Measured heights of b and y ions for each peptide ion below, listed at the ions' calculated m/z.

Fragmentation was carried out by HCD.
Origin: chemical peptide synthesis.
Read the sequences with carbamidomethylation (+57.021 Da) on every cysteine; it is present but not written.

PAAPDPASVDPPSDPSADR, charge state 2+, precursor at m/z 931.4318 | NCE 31
1) [169.10,16] <b2>
2) [175.12,8] <y1>
3) [240.13,23] <b3>
4) [337.19,4] <b4>
5) [452.21,26] <b5>
6) [471.22,6] <y9(2+)>
7) [545.27,61] <y5>
8) [549.27,3] <b6>
9) [620.30,3] <b7>
10) [705.83,6] <y14(2+)>
11) [707.34,2] <b8>
12) [747.33,3] <y7>
13) [806.40,2] <b9>
14) [811.87,7] <y16(2+)>
15) [844.38,5] <y8>
16) [847.39,5] <y17(2+)>
17) [921.43,19] <b10>
18) [941.43,100] <y9>
19) [1056.46,9] <y10>
20) [1155.53,2] <y11>
21) [1242.56,5] <y12>
22) [1317.60,4] <b14>
23) [1410.65,13] <y14>
24) [1622.73,3] <y16>

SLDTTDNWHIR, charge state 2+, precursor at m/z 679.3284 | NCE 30
1) [175.12,34] <y1>
2) [201.12,51] <b2>
3) [288.20,27] <y2>
4) [316.15,32] <b3>
5) [417.20,11] <b4>
6) [425.26,38] <y3>
7) [471.23,11] <y7(2+)>
8) [521.76,26] <y8(2+)>
9) [579.27,42] <y9(2+)>
10) [611.34,21] <y4>
11) [635.81,10] <y10(2+)>
12) [725.38,40] <y5>
13) [840.41,48] <y6>
14) [941.46,62] <y7>
15) [1042.51,54] <y8>
16) [1070.45,8] <b9>
17) [1157.53,100] <y9>
18) [1183.54,6] <b10>

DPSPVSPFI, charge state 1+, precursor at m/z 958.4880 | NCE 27
1) [213.09,7] <b2>
2) [279.17,18] <y2>
3) [300.12,29] <b3>
4) [376.22,89] <y3>
5) [397.17,17] <b4>
6) [463.26,79] <y4>
7) [496.24,53] <b5>
8) [583.27,100] <b6>
9) [659.38,96] <y6>
10) [680.33,8] <b7>
11) [746.41,19] <y7>
12) [827.39,21] <b8>
13) [843.46,5] <y8>

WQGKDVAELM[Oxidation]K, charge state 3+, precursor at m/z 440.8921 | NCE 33
1) [147.11,55] <y1>
2) [294.15,90] <y2>
3) [308.15,5] <b5(2+)>
4) [315.15,13] <b2>
5) [372.17,10] <b3>
6) [407.23,76] <y3>
7) [411.21,13] <y7(2+)>
8) [475.25,9] <y8(2+)>
9) [500.26,9] <b4>
10) [503.77,20] <y9(2+)>
11) [536.27,66] <y4>
12) [567.79,9] <y10(2+)>
13) [607.31,100] <y5>
14) [615.29,8] <b5>
15) [706.38,24] <y6>
16) [821.41,43] <y7>
17) [1027.52,4] <b9>

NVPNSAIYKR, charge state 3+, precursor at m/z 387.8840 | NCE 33
1) [175.12,69] <y1>
2) [214.12,14] <b2>
3) [233.64,2] <y3(2+)>
4) [290.18,3] <y4(2+)>
5) [303.21,15] <y2>
6) [311.17,2] <b3>
7) [325.70,3] <y5(2+)>
8) [369.22,11] <y6(2+)>
9) [426.24,10] <y7(2+)>
10) [466.28,52] <y3>
11) [474.77,23] <y8(2+)>
12) [579.36,41] <y4>
13) [650.40,40] <y5>
14) [737.43,86] <y6>
15) [851.47,100] <y7>

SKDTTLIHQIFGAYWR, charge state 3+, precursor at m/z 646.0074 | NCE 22
1) [175.12,1] <y1>
2) [216.13,2] <b2>
3) [331.16,1] <b3>
4) [432.21,1] <b4>
5) [448.75,1] <b8(2+)>
6) [512.77,2] <b9(2+)>
7) [520.77,1] <y8(2+)>
8) [524.26,1] <y3>
9) [569.32,2] <b10(2+)>
10) [589.30,1] <y9(2+)>
11) [642.85,1] <b11(2+)>
12) [646.34,100] <b6>
13) [652.32,1] <y5>
14) [702.38,1] <y11(2+)>
15) [752.91,1] <y12(2+)>
16) [759.42,1] <b7>
17) [799.39,2] <y6>
18) [803.43,1] <y13(2+)>
19) [860.94,5] <y14(2+)>
20) [896.48,1] <b8>
21) [912.47,1] <y7>
22) [1040.53,1] <y8>
23) [1177.59,1] <y9>

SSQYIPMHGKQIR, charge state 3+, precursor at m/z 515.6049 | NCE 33
1) [175.07,10] <b2>
2) [175.12,4] <y1>
3) [288.20,1] <y2>
4) [301.19,1] <y5(2+)>
5) [303.13,3] <b3>
6) [369.72,23] <y6(2+)>
7) [416.26,2] <y3>
8) [435.24,6] <y7(2+)>
9) [466.19,3] <b4>
10) [483.77,100] <y8(2+)>
11) [540.31,18] <y9(2+)>
12) [544.36,2] <y4>
13) [579.28,1] <b5>
14) [601.38,12] <y5>
15) [621.84,12] <y10(2+)>
16) [685.87,3] <y11(2+)>
17) [729.39,1] <y12(2+)>
18) [738.44,7] <y6>
19) [869.48,2] <y7>
20) [966.53,15] <y8>
21) [1079.61,1] <y9>

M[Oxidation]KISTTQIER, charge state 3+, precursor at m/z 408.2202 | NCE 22
1) [175.12,12] <y1>
2) [209.13,7] <y3(2+)>
3) [238.63,1] <b4(2+)>
4) [273.16,7] <y4(2+)>
5) [276.14,4] <b2>
6) [289.15,3] <b5(2+)>
7) [304.16,32] <y2>
8) [323.68,11] <y5(2+)>
9) [339.68,6] <b6(2+)>
10) [374.20,1] <y6(2+)>
11) [389.22,7] <b3>
12) [403.71,6] <b7(2+)>
13) [417.25,100] <y3>
14) [460.25,1] <b8(2+)>
15) [474.26,1] <y8(2+)>
16) [476.25,5] <b4>
17) [538.31,2] <y9(2+)>
18) [545.30,76] <y4>
19) [577.30,18] <b5>
20) [646.35,12] <y5>
21) [678.35,9] <b6>
22) [747.40,1] <y6>
23) [806.41,8] <b7>
24) [834.43,1] <y7>

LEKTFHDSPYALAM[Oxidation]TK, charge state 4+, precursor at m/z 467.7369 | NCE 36
1) [147.11,20] <y1>
2) [243.13,30] <b2>
3) [248.16,40] <y2>
4) [290.16,8] <y5(2+)>
5) [320.16,3] <b8(3+)>
6) [395.20,29] <y3>
7) [436.22,21] <b7(2+)>
8) [466.22,100] <y12(3+)>
9) [466.23,100] <y4>
10) [468.24,12] <b12(3+)>
11) [472.28,2] <b4>
12) [479.74,39] <b8(2+)>
13) [528.26,22] <b9(2+)>
14) [579.32,45] <y5>
15) [609.79,2] <b10(2+)>
16) [619.34,2] <b5>
17) [645.31,2] <b11(2+)>
18) [650.35,17] <y6>
19) [756.40,2] <b6>
20) [871.43,3] <b7>
21) [958.46,16] <b8>
22) [1218.58,2] <b10>

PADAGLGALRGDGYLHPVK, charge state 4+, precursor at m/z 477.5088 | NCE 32
1) [147.11,30] <y1>
2) [169.10,33] <b2>
3) [172.12,1] <y3(2+)>
4) [240.65,14] <y4(2+)>
5) [246.18,8] <y2>
6) [284.12,35] <b3>
7) [297.19,5] <y5(2+)>
8) [343.23,94] <y3>
9) [355.16,11] <b4>
10) [407.23,4] <y7(2+)>
11) [412.18,26] <b5>
12) [442.58,1] <y12(3+)>
13) [461.59,13] <y13(3+)>
14) [480.29,16] <y4>
15) [493.26,14] <y9(2+)>
16) [499.28,8] <y14(3+)>
17) [518.29,4] <y15(3+)>
18) [522.27,14] <b16(3+)>
19) [525.27,6] <b6>
20) [541.97,3] <y16(3+)>
21) [547.78,5] <b12(2+)>
22) [554.62,2] <b17(3+)>
23) [571.31,5] <y10(2+)>
24) [580.31,3] <y17(3+)>
25) [582.29,2] <b7>
26) [587.64,5] <b18(3+)>
27) [593.38,4] <y5>
28) [603.99,2] <y18(3+)>
29) [627.85,12] <y11(2+)>
30) [657.83,10] <b14(2+)>
31) [663.37,11] <y12(2+)>
32) [691.88,100] <y13(2+)>
33) [748.42,13] <y14(2+)>
34) [776.93,46] <y15(2+)>
35) [782.90,4] <b16(2+)>
36) [812.45,17] <y16(2+)>
37) [813.46,12] <y7>
38) [869.97,7] <y17(2+)>
39) [1151.58,1] <b13>
40) [1314.64,3] <b14>
41) [1427.73,1] <b15>

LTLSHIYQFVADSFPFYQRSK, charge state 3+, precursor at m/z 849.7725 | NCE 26
1) [147.11,4] <y1>
2) [215.14,9] <b2>
3) [234.14,2] <y2>
4) [390.25,5] <y3>
5) [415.26,5] <b4>
6) [463.25,66] <y7(2+)>
7) [478.76,7] <b8(2+)>
8) [518.30,5] <y4>
9) [536.78,14] <y8(2+)>
10) [552.30,26] <b9(2+)>
11) [580.30,20] <y9(2+)>
12) [601.83,18] <b10(2+)>
13) [637.35,7] <b11(2+)>
14) [665.40,16] <b6>
15) [673.33,14] <y11(2+)>
16) [681.37,8] <y5>
17) [694.86,11] <b12(2+)>
18) [722.86,3] <y12(2+)>
19) [738.38,18] <b13(2+)>
20) [796.40,3] <y13(2+)>
21) [828.44,16] <y6>
22) [860.43,7] <y14(2+)>
23) [860.44,7] <b15(2+)>
24) [925.49,100] <y7>
25) [941.96,22] <y15(2+)>
26) [956.52,12] <b8>
27) [998.50,19] <y16(2+)>
28) [1067.03,16] <y17(2+)>
29) [1072.56,9] <y8>
30) [1103.59,19] <b9>
31) [1110.55,12] <y18(2+)>
32) [1159.59,7] <y9>
33) [1167.09,7] <y19(2+)>
34) [1202.66,10] <b10>
35) [1274.62,9] <y10>
36) [1345.65,11] <y11>
37) [1388.72,9] <b12>
38) [1475.75,7] <b13>
39) [1622.82,4] <b14>

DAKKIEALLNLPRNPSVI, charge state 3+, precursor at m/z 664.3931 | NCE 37
1) [132.10,31] <y1>
2) [187.07,6] <b2>
3) [231.17,26] <y2>
4) [315.17,6] <b3>
5) [391.73,5] <y7(2+)>
6) [415.26,4] <y4>
7) [435.26,8] <b8(2+)>
8) [443.26,11] <b4>
9) [491.80,7] <b9(2+)>
10) [548.82,7] <b10(2+)>
11) [556.35,14] <b5>
12) [605.36,6] <b11(2+)>
13) [685.39,12] <b6>
14) [685.40,12] <y6>
15) [731.94,5] <b13(2+)>
16) [756.43,12] <b7>
17) [774.96,3] <y14(2+)>
18) [782.45,100] <y7>
19) [788.96,22] <b14(2+)>
20) [869.51,18] <b8>
21) [881.00,16] <b16(2+)>
22) [895.54,14] <y8>
23) [982.59,8] <b9>
24) [1009.58,22] <y9>
25) [1096.64,6] <b10>
26) [1122.66,4] <y10>

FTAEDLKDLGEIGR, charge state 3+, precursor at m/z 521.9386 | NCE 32
1) [175.12,12] <y1>
2) [232.14,6] <y2>
3) [249.12,25] <b2>
4) [345.22,23] <y3>
5) [444.25,16] <y8(2+)>
6) [500.79,22] <y9(2+)>
7) [531.29,39] <y5>
8) [558.31,24] <y10(2+)>
9) [622.83,24] <y11(2+)>
10) [644.37,36] <y6>
11) [658.35,100] <y12(2+)>
12) [708.87,66] <y13(2+)>
13) [759.40,72] <y7>
14) [887.49,28] <y8>
15) [1000.58,9] <y9>

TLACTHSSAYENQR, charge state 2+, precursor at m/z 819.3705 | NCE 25
1) [175.12,7] <y1>
2) [215.14,15] <b2>
3) [286.18,10] <b3>
4) [303.18,2] <y2>
5) [417.22,11] <y3>
6) [446.21,7] <b4>
7) [546.25,17] <y9(2+)>
8) [546.26,17] <y4>
9) [547.25,4] <b5>
10) [596.77,12] <y10(2+)>
11) [676.79,41] <y11(2+)>
12) [684.31,21] <b6>
13) [709.33,17] <y5>
14) [712.30,100] <y12(2+)>
15) [768.85,11] <y13(2+)>
16) [771.35,19] <b7>
17) [780.36,16] <y6>
18) [858.38,6] <b8>
19) [867.40,35] <y7>
20) [929.41,10] <b9>
21) [954.43,60] <y8>
22) [1091.49,44] <y9>
23) [1092.48,14] <b10>
24) [1192.53,32] <y10>
25) [1221.52,11] <b11>
26) [1335.56,3] <b12>
27) [1352.56,15] <y11>
28) [1423.60,8] <y12>
29) [1463.62,3] <b13>